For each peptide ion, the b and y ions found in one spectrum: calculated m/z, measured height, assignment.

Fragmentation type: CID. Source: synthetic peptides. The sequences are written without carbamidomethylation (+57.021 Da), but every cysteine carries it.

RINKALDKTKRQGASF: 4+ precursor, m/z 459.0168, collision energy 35
625.846 : 100 "y11++"
527.650 : 95 "b14+++"
512.330 : 76 "b4"
441.246 : 72 "y12+++"
661.365 : 56 "y12++"
447.743 : 51 "y8++"
521.958 : 30 "y14+++"
406.243 : 25 "b7++"
292.187 : 25 "b5++"
569.304 : 23 "y10++"
166.086 : 23 "y1"
511.791 : 17 "y9++"
470.290 : 13 "b8++"
253.118 : 12 "y2"
384.235 : 12 "b3"
503.971 : 8 "b13+++"
811.478 : 7 "b7"
348.729 : 6 "b6++"
270.192 : 6 "b2"
397.219 : 6 "y7++"
484.963 : 5 "b12+++"
390.244 : 4 "b10+++"
483.944 : 4 "y13+++"
417.567 : 4 "y11+++"
583.367 : 3 "b5"
665.337 : 3 "y6"
520.814 : 3 "b9++"
256.669 : 2 "b4++"
793.432 : 2 "y7"
725.412 : 2 "y13++"
696.452 : 2 "b6"
347.545 : 2 "b9+++"
341.530 : 2 "y9+++"
509.235 : 2 "y5"
894.479 : 2 "y8"
271.164 : 1 "b7+++"
559.653 : 1 "y15+++"
782.434 : 1 "y14++"
333.172 : 1 "y6++"
379.872 : 1 "y10+++"
726.942 : 1 "b12++"
324.155 : 1 "y3"
939.573 : 1 "b8"
313.863 : 1 "b8+++"
1022.574 : 1 "y9"
195.127 : 1 "b5+++"
232.822 : 1 "b6+++"
1137.601 : 1 "y10"
790.971 : 1 "b14++"
1040.621 : 1 "b9"

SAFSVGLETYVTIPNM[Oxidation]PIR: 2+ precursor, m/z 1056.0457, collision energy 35
743.387 : 100 "y6"
1368.705 : 16 "b13"
957.519 : 13 "y8"
856.471 : 12 "y7"
1154.573 : 6 "b11"
1255.620 : 5 "b12"
1219.650 : 4 "y10"
1320.698 : 4 "y11"
1449.741 : 2 "y12"
1619.846 : 2 "y14"
385.256 : 1 "y3"
859.961 : 1 "y15++"
892.441 : 1 "b9"
791.393 : 1 "b8"
1936.973 : 1 "b18"
662.351 : 1 "b7"
532.291 : 1 "y4"
977.011 : 1 "y17++"
1562.825 : 1 "y13"
646.334 : 1 "y5"
725.374 : 1 "y12++"
1579.800 : 1 "b15"
810.427 : 1 "y14++"
492.245 : 1 "b5"
903.477 : 1 "y16++"
393.177 : 1 "b4"
610.329 : 1 "y10++"
1823.888 : 1 "b17"
1805.947 : 1 "y16"
549.267 : 1 "b6"
1012.530 : 1 "y18++"

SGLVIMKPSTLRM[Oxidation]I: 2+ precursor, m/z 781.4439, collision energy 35
833.455 : 100 "y7"
1092.590 : 37 "y9"
961.550 : 28 "y8"
470.297 : 19 "b5"
1205.674 : 19 "y10"
357.213 : 18 "b4"
603.341 : 16 "y10++"
601.338 : 15 "b6"
715.897 : 13 "b13++"
652.875 : 11 "y11++"
642.379 : 11 "b12++"
258.145 : 11 "b3"
709.417 : 6 "y12++"
736.402 : 5 "y6"
729.433 : 5 "b7"
546.799 : 3 "y9++"
649.370 : 2 "y5"
481.279 : 2 "y8++"
1304.743 : 2 "y11"
548.323 : 2 "y4"
457.262 : 2 "b9++"
435.238 : 1 "y3"
1127.649 : 1 "b11"
826.486 : 1 "b8"
1283.750 : 1 "b12"
1014.565 : 1 "b10"
417.231 : 1 "y7++"
913.518 : 1 "b9"
564.328 : 1 "b11++"
507.786 : 1 "b10++"
279.137 : 1 "y2"